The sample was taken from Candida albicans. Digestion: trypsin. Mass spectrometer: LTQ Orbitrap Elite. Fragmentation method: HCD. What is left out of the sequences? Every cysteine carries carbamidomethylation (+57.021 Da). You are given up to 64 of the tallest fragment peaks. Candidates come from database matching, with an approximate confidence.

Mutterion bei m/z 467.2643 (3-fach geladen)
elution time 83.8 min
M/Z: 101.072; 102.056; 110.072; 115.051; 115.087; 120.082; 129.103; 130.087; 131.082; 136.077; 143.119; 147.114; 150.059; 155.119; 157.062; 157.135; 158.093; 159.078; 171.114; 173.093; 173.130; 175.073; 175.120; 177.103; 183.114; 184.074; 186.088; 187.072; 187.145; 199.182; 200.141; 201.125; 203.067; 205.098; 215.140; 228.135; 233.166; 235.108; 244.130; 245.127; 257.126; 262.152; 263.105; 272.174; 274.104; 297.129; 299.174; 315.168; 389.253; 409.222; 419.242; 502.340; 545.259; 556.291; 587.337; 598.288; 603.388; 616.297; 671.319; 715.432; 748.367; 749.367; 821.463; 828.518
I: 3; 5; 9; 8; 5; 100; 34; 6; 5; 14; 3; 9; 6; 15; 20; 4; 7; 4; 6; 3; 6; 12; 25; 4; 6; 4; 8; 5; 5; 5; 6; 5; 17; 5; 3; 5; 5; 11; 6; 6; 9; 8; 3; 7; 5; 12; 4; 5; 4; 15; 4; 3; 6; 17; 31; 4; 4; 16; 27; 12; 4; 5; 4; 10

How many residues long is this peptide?
The peptide is 13 residues long.

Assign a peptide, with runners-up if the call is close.
SDAANLLKPMLAR (99%)

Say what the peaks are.
175.120 = y1+; 587.337 = y5+; 715.432 = y6+; 828.518 = y7+; 203.067 = b2+; 274.104 = b3+; 158.093 = y1-NH3+; 175.073 = a2+
Another precursor seems to contribute: KDTAEAIDFFSR (3+), giving 244.130 = b2+; 262.152 = y2+; 409.222 = y3+; 545.259 = b5+; 556.291 = y4+; 616.297 = b6+; 671.319 = y5+